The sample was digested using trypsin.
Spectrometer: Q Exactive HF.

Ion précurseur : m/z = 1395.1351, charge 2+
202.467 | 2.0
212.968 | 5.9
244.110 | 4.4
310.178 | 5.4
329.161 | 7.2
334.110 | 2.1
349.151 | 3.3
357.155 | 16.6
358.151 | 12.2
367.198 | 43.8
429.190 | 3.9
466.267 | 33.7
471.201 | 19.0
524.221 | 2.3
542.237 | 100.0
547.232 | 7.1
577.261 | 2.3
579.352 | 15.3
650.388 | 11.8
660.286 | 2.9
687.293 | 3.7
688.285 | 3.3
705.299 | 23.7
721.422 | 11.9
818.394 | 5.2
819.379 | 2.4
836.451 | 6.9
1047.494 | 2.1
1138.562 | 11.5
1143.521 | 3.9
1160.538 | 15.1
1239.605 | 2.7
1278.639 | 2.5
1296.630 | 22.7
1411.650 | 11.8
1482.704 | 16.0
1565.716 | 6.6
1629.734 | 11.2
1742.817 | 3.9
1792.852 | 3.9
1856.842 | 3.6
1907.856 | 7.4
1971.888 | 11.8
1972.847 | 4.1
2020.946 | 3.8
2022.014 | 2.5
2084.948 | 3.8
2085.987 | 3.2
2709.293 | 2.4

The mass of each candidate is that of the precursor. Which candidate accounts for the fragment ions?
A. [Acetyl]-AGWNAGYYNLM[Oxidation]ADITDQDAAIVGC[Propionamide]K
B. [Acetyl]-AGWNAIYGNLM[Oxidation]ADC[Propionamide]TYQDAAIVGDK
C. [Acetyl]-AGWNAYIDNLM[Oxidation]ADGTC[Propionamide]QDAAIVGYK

Selected: C, [Acetyl]-AGWNAYIDNLM[Oxidation]ADGTC[Propionamide]QDAAIVGYK.

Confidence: confident, 99%
Matched peaks: {"310.18": "y2", "367.20": "y3", "466.27": "y4", "579.35": "y5", "650.39": "y6", "721.42": "y7", "836.45": "y8", "1138.56": "y10", "1239.61": "y11", "1296.63": "y12", "1411.65": "y13", "1482.70": "y14", "1629.73": "y15", "1742.82": "y16", "1856.84": "y17", "1971.89": "y18", "2084.95": "y19", "357.16": "b3", "471.20": "b4", "542.24": "b5", "705.30": "b6", "818.39": "b7", "1160.54": "b10", "1278.64": "y12-18", "1792.85": "y17-64", "524.22": "b5-18", "687.29": "b6-18", "688.29": "b6-17", "1143.52": "b10-17", "329.16": "a3", "244.11": "internal GW", "334.11": "internal M[Oxidation]AD", "349.15": "internal NAY", "358.15": "internal GWN", "429.19": "internal GWNA"}